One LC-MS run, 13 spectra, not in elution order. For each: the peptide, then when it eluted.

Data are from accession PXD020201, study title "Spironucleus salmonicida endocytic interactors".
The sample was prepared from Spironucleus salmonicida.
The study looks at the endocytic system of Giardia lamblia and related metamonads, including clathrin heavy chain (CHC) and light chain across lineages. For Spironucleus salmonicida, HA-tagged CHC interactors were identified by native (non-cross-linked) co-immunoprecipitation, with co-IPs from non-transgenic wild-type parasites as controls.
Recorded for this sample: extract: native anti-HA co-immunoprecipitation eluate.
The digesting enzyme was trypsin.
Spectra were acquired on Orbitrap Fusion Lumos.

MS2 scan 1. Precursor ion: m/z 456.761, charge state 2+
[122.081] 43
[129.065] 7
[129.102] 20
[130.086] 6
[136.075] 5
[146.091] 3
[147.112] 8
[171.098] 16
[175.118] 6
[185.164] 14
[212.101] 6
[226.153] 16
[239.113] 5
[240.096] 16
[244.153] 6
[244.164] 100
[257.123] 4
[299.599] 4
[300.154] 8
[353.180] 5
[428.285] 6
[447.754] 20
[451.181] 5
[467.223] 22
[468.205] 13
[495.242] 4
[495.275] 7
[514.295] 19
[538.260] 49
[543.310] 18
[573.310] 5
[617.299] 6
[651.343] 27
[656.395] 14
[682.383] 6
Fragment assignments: 147.112 is y1 | 244.164 is y2 | 428.285 is y4 | 543.310 is y5 | 656.395 is y6 | 257.123 is b2 | 129.102 is y1-18 | 130.086 is y1-17 | 226.153 is y2-18 | 239.113 is b2-18 | 240.096 is b2-17 | 353.180 is b3-17 | 467.223 is b4-18 | 468.205 is b4-17 | 538.260 is b5-18 | 651.343 is b6-18 | 447.754 is precursor-18(2+) | 300.154 is int LDA
Possible identities:
1. QQLDAIPK, probability 99%
Elution time: 19.6 minutes

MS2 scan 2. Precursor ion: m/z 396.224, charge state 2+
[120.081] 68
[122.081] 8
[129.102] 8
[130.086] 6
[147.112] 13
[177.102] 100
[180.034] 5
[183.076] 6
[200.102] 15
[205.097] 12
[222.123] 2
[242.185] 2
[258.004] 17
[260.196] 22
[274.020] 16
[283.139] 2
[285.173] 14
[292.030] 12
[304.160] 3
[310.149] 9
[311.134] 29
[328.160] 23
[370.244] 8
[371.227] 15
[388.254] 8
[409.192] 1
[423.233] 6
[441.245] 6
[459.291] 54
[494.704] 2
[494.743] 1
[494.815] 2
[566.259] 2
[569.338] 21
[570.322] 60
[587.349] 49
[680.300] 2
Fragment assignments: 147.112 is y1 | 260.196 is y2 | 388.254 is y3 | 459.291 is y4 | 587.349 is y5 | 205.097 is b2 | 129.102 is y1-18 | 130.086 is y1-17 | 242.185 is y2-18 | 370.244 is y3-18 | 371.227 is y3-17 | 570.322 is y5-17 | 177.102 is a2 | 200.102 is int QA | 328.160 is int QAQ | 441.245 is int QAQL | 120.081 is Imm-F
Possible identities:
1. GFQAQLK, probability 99%
Elution time: 18.8 minutes

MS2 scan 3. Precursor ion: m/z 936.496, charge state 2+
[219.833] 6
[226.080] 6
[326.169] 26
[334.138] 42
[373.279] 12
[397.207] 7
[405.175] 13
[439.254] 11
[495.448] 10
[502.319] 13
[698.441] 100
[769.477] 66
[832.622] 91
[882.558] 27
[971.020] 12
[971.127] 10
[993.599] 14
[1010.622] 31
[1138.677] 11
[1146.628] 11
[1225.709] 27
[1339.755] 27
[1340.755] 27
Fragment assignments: 373.279 is y3 | 502.319 is y4 | 698.441 is y6 | 769.477 is y7 | 882.558 is y8 | 1010.622 is y9 | 1138.677 is y10 | 1225.709 is y11 | 1339.755 is y12 | 334.138 is b3 | 405.175 is b4 | 993.599 is y9-17 | 326.169 is int PVE | 397.207 is int APVE | 439.254 is int PVEI | 1340.755 is y12 M+1
Possible identities:
1. AFDAQNSQQIAPVEIIK, probability 99%
Elution time: 28.1 minutes

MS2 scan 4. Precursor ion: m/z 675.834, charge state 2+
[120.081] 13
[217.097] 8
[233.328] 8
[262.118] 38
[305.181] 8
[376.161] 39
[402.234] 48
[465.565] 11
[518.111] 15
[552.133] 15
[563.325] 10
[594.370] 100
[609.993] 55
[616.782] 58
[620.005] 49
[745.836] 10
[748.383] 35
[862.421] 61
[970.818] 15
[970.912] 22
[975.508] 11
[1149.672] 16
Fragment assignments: 305.181 is y3 | 402.234 is y4 | 748.383 is y8 | 975.508 is y10 | 262.118 is b2 | 376.161 is b3 | 120.081 is Imm-F
Possible identities:
1. FNNINSATSPASK, probability 99%
Elution time: 17.0 minutes

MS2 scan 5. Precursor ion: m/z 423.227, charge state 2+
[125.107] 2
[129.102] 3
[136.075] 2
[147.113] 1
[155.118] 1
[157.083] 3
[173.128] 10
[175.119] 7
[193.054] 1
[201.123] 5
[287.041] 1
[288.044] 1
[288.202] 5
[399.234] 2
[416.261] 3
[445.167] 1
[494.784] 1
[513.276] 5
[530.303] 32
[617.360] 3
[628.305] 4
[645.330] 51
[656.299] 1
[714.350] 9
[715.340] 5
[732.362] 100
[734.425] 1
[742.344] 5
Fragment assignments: 175.119 is y1 | 288.202 is y2 | 416.261 is y3 | 530.303 is y4 | 645.330 is y5 | 732.362 is y6 | 201.123 is b2 | 399.234 is y3-17 | 513.276 is y4-17 | 628.305 is y5-17 | 714.350 is y6-18 | 715.340 is y6-17 | 173.128 is a2 | 445.167 is int SDNQ
Possible identities:
1. LSDNQLR, probability 99%
Elution time: 15.7 minutes

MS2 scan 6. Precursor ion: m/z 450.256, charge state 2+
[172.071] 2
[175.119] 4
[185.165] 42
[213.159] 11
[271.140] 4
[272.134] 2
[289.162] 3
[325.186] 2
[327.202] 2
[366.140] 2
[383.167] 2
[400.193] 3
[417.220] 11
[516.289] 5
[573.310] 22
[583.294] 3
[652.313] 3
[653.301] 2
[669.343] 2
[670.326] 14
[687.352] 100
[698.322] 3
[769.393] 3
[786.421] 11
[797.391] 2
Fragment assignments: 175.119 is y1 | 289.162 is y2 | 417.220 is y3 | 516.289 is y4 | 573.310 is y5 | 687.352 is y6 | 786.421 is y7 | 213.159 is b2 | 327.202 is b3 | 272.134 is y2-17 | 400.193 is y3-17 | 670.326 is y6-17 | 769.393 is y7-17 | 185.165 is a2 | 172.071 is int NG | 271.140 is int VNG
Possible identities:
1. LVNGVQNR, probability 99%
Elution time: 14.6 minutes

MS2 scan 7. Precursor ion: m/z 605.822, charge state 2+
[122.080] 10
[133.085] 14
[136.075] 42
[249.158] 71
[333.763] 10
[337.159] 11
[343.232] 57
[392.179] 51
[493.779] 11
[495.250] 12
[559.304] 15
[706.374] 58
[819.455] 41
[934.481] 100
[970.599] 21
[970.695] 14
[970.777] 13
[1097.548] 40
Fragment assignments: 343.232 is y3 | 559.304 is y5 | 706.374 is y6 | 819.455 is y7 | 934.481 is y8 | 1097.548 is y9 | 392.179 is b3 | 249.158 is a2 | 136.075 is Imm-Y
Possible identities:
1. LYDLFSEPVK, probability 99%
Elution time: 29.9 minutes

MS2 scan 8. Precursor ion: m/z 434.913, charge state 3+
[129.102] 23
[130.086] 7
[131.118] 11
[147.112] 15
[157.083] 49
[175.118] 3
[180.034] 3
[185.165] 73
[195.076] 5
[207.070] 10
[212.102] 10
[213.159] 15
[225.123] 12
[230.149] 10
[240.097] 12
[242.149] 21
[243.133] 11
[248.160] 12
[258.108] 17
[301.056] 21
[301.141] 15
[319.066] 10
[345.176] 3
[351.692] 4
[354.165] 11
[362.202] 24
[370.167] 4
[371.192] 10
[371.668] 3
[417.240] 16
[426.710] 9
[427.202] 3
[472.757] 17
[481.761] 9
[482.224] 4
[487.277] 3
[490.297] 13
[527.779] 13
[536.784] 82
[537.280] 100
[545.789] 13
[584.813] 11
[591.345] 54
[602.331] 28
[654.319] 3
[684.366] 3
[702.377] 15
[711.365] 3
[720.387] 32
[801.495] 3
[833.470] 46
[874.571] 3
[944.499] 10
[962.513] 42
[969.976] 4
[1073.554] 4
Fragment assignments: 147.112 is y1 | 248.160 is y2 | 362.202 is y3 | 490.297 is y4 | 591.345 is y5 | 720.387 is y6 | 833.470 is y7 | 417.240 is y7(2+) | 962.513 is y8 | 481.761 is y8(2+) | 545.789 is y9(2+) | 602.331 is y10(2+) | 213.159 is b2 | 129.102 is y1-18 | 130.086 is y1-17 | 230.149 is y2-18 | 345.176 is y3-17 | 702.377 is y6-18 | 351.692 is y6-18(2+) | 944.499 is y8-18 | 472.757 is y8-18(2+) | 1073.554 is y9-17 | 536.784 is y9-18(2+) | 537.280 is y9-17(2+) | 185.165 is a2 | 225.123 is int EL-18 | 240.097 is int QE-18 | 242.149 is int LQ | 243.133 is int EL | 258.108 is int QE | 371.192 is int LQE
Possible identities:
1. VLQELETKNTK, probability 99%
Elution time: 17.0 minutes

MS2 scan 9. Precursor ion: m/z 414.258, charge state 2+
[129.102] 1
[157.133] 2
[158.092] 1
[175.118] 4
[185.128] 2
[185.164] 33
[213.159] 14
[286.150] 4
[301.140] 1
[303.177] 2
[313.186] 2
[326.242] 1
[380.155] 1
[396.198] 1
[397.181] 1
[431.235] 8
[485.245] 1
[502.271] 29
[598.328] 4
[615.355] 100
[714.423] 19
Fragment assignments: 175.118 is y1 | 303.177 is y2 | 431.235 is y3 | 502.271 is y4 | 615.355 is y5 | 714.423 is y6 | 213.159 is b2 | 326.242 is b3 | 158.092 is y1-17 | 286.150 is y2-17 | 485.245 is y4-17 | 598.328 is y5-17 | 185.164 is a2 | 157.133 is int LA-28 | 185.128 is int LA | 313.186 is int LAQ
Possible identities:
1. IVLAQQR, probability 99%
Elution time: 17.3 minutes

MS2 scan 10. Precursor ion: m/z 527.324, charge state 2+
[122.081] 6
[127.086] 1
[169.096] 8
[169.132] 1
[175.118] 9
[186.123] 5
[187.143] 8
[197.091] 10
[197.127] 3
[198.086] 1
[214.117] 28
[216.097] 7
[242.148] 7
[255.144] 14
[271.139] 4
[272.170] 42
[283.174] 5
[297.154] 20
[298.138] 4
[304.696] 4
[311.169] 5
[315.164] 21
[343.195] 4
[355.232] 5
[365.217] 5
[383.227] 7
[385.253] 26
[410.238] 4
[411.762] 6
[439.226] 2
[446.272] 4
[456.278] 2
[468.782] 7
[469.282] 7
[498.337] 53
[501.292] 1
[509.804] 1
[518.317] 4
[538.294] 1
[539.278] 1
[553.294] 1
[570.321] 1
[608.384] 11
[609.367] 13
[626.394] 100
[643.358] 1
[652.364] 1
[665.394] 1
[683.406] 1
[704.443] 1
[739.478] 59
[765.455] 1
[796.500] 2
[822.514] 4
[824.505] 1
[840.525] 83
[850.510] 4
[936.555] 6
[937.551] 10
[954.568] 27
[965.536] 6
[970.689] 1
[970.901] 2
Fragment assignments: 175.118 is y1 | 272.170 is y2 | 385.253 is y3 | 498.337 is y4 | 626.394 is y5 | 739.478 is y6 | 840.525 is y7 | 954.568 is y8 | 214.117 is b2 | 315.164 is b3 | 255.144 is y2-17 | 609.367 is y5-17 | 822.514 is y7-18 | 411.762 is y7-18(2+) | 936.555 is y8-18 | 468.782 is y8-18(2+) | 197.091 is b2-17 | 297.154 is b3-18 | 298.138 is b3-17 | 410.238 is b4-18 | 538.294 is b5-18 | 539.278 is b5-17 | 652.364 is b6-17 | 186.123 is a2 | 518.317 is precursor-18(2+) | 198.086 is int NT-18 | 216.097 is int NT | 242.148 is int LQ | 343.195 is int TLQ | 355.232 is int LQL | 456.278 is int TLQL | 469.282 is y8-18(2+) M+1
Possible identities:
1. VNTLQLLPR, probability 99%
Elution time: 27.8 minutes

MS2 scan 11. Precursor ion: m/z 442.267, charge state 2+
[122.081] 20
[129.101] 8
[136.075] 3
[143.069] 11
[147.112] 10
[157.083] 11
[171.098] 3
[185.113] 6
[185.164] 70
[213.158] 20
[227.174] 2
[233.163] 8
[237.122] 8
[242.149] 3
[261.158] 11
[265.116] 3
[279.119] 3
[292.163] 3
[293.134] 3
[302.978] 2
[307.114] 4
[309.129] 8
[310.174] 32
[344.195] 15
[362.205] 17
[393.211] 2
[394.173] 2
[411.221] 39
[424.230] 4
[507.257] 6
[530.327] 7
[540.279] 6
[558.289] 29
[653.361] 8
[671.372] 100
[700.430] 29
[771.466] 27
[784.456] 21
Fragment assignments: 147.112 is y1 | 310.174 is y2 | 411.221 is y3 | 558.289 is y4 | 671.372 is y5 | 784.456 is y6 | 213.158 is b2 | 129.101 is y1-18 | 292.163 is y2-18 | 393.211 is y3-18 | 540.279 is y4-18 | 653.361 is y5-18 | 185.164 is a2 | 227.174 is int IL | 233.163 is int LF-28 | 237.122 is int TY-28 | 261.158 is int LF | 265.116 is int TY | 344.195 is int LFT-18 | 362.205 is int LFT | 136.075 is Imm-Y
Possible identities:
1. VILFTYK, probability 99%
Elution time: 27.7 minutes

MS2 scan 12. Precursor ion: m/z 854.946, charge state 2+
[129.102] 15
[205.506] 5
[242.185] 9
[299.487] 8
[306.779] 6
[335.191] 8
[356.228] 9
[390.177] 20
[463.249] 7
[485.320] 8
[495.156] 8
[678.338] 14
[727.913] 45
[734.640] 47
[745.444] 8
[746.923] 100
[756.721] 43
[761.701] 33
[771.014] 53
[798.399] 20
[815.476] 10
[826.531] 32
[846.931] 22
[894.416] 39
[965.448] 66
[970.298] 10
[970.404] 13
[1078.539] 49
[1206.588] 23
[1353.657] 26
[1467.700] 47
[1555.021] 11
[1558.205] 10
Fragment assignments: 335.191 is y3 | 463.249 is y4 | 678.338 is y6 | 894.416 is y8 | 965.448 is y9 | 1078.539 is y10 | 1206.588 is y11 | 1353.657 is y12 | 1467.700 is y13 | 798.399 is y14(2+) | 242.185 is b2 | 356.228 is b3 | 815.476 is b7 | 129.102 is y1-18 | 390.177 is int NFQ
Possible identities:
1. LKNFQLASESQQSTK, probability 99%
Elution time: 19.4 minutes

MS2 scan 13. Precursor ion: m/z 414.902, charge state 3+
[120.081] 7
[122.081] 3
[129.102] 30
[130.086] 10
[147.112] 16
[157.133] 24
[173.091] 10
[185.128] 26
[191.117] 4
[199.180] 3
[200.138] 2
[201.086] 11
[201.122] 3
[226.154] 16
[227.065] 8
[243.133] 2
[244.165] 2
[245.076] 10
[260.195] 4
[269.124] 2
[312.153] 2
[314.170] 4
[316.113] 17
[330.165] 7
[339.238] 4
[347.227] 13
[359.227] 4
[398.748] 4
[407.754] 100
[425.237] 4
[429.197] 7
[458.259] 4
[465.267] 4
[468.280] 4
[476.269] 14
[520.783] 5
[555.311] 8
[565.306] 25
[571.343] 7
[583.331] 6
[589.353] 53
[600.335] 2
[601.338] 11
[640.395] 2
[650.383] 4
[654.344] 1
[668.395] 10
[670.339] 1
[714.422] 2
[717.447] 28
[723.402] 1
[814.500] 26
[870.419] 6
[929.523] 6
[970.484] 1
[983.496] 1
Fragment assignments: 147.112 is y1 | 260.195 is y2 | 347.227 is y3 | 476.269 is y4 | 589.353 is y5 | 717.447 is y6 | 359.227 is y6(2+) | 814.500 is y7 | 407.754 is y7(2+) | 929.523 is y8 | 465.267 is y8(2+) | 565.306 is y10(2+) | 185.128 is b2 | 314.170 is b3 | 429.197 is b4 | 654.344 is b6 | 983.496 is b9 | 129.102 is y1-18 | 130.086 is y1-17 | 458.259 is y4-18 | 571.343 is y5-18 | 398.748 is y7-18(2+) | 520.783 is y9-18(2+) | 157.133 is a2 | 173.091 is int AE-28 | 201.086 is int AE | 201.122 is int SI | 226.154 is int PK | 227.065 is int ED-18 | 243.133 is int IE | 245.076 is int ED | 312.153 is int IES-18 | 316.113 is int AED | 330.165 is int IES | 339.238 is int PKI | 468.280 is int PKIE | 555.311 is int PKIES | 668.395 is int PKIESI
Possible identities:
1. LAEDPKIESIK, probability 99%
Elution time: 19.4 minutes